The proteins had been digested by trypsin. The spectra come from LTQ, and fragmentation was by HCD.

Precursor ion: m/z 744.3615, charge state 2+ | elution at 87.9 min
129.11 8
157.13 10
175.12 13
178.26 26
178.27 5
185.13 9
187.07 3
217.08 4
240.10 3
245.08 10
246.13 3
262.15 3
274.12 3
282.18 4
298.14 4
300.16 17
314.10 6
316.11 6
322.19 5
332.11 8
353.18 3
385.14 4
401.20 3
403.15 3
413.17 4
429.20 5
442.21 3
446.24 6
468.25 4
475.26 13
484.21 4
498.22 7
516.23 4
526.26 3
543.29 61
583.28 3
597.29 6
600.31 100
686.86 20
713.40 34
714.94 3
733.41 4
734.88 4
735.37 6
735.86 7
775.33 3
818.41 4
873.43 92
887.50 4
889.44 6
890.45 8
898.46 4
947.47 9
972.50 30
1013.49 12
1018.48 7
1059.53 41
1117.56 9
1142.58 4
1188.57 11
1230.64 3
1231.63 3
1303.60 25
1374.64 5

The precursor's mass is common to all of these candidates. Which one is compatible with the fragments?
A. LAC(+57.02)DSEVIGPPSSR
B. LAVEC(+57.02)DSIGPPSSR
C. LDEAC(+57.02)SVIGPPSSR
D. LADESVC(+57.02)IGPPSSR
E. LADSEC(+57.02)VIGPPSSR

Chosen: D (LADESVC(+57.02)IGPPSSR).

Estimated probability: 0.99
Fragment matches:
m/z 157.13: a2
m/z 175.12: y1
m/z 185.13: b2
m/z 187.07: int. AD
m/z 217.08: int. ES
m/z 245.08: int. DE
m/z 246.13: int. C(+57.02)I-CO
m/z 262.15: y2
m/z 274.12: int. C(+57.02)I
m/z 300.16: b3
m/z 314.10: int. DES-H2O
m/z 316.11: int. ADE
m/z 332.11: int. DES
m/z 401.20: a4
m/z 403.15: int. ADES
m/z 429.20: b4
m/z 446.24: y4
m/z 498.22: b5-H2O
m/z 516.23: b5
m/z 526.26: y5-NH3
m/z 543.29: y5
m/z 583.28: y6-NH3
m/z 597.29: b6-H2O
m/z 600.31: y6
m/z 713.40: y7
m/z 775.33: b7
m/z 873.43: y8
m/z 972.50: y9
m/z 1059.53: y10
m/z 1188.57: y11
m/z 1303.60: y12
m/z 1374.64: y13